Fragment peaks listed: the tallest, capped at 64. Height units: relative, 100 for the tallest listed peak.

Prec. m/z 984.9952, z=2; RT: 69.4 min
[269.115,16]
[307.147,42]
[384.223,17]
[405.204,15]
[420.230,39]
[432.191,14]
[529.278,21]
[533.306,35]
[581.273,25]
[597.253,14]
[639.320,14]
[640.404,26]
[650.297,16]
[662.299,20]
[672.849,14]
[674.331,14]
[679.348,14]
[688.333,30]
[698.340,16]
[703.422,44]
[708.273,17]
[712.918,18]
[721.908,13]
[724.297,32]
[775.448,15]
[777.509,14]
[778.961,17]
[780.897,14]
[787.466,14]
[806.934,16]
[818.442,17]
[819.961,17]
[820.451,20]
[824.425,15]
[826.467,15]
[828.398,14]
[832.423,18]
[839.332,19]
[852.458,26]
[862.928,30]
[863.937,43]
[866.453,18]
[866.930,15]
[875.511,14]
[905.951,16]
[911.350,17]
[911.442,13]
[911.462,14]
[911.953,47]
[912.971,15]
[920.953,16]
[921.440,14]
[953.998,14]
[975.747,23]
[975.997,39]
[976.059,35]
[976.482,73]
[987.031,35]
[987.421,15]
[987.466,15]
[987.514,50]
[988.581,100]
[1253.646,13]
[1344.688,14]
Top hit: FPGGSYDDAIKDGILLC[+57.0215]K
ID confidence: 0.99
Close rivals: nothing close
Modifications: carbamidomethylation on C17
Calculated mass: 1967.9663 Da
Error: +4.9 ppm
Cleavages seen: 11 of 17
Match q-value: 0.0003
Measured neutral mass: 1967.976 Da
Order taken from the database: G3-D7, A9-K11
Matched peaks:
- 307.147: y(2)
- 420.230: y(3)
- 533.306: y(4)
- 662.299: b(13)(2+)
- 703.422: y(6)
- 724.297: b(7)
- 818.442: y(7)
- 839.332: b(8)
- 862.928: y(16)(2+)
- 911.462: y(17)(2+)
- 911.953: b(17)(2+)
- 975.997: parent-H2O(2+)
- 976.482: parent-NH3(2+)

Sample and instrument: Species: Adineta vaga. Conditions of this sample: material: whole animal soluble protein extract. The peptides come from proteins digested with trypsin. MS used: timsTOF Pro.